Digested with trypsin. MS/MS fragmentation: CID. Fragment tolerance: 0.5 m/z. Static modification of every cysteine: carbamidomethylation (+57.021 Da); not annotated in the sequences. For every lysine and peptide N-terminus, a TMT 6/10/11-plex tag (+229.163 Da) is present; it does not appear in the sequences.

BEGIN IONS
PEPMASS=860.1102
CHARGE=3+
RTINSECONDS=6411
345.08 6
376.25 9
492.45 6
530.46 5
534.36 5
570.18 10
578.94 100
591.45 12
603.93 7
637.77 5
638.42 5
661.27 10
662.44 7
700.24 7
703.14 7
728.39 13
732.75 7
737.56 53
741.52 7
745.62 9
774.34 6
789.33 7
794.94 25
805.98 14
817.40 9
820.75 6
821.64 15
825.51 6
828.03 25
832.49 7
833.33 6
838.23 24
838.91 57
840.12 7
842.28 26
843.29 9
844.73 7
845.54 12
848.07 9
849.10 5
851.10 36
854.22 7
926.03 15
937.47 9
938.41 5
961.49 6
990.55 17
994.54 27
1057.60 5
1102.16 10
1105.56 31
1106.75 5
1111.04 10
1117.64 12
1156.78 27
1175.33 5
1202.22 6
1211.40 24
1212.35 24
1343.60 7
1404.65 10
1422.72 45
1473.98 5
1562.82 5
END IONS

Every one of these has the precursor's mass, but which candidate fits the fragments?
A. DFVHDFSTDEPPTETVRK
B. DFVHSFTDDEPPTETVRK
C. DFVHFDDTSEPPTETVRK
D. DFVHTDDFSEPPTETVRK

Candidate C.

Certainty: 0.99
Assignments:
578.94	y8^2
737.56	y11^2
1422.72	b10
1105.56	b7
994.54	y15^2
1156.78	y8
794.94	y12^2
990.55	b6
926.03	y14^2
728.39	b4
591.45	b3
1117.64	y17^2
1102.16	b17^2
1404.65	b10-H2O
745.62	y17^3
376.25	y1
603.93	b8^2
854.22	precursor-H2O^3
492.45	b2
1106.75	b7+i
638.42	b9-H2O^2
1473.98	y11